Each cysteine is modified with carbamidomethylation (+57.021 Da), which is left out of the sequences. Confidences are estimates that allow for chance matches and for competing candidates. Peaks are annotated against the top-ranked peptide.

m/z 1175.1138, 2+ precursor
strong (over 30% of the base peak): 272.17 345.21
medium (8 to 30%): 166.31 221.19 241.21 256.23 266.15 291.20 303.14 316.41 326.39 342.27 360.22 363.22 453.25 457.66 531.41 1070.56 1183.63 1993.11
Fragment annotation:
- 272.17: y2 +PR
- 1070.56: y11
- 1183.63: y12 +L
- 453.25: b4
Sequences that fit: {"NPLQLGVCANVLGLANVTAGDPR": "60%"}
Measured neutral mass: 2348.213 Da

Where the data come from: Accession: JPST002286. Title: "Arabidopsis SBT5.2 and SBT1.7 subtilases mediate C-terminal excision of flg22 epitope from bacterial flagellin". The protein sample was treated with trypsin for digestion. Spectra were recorded on Q Exactive using HCD fragmentation.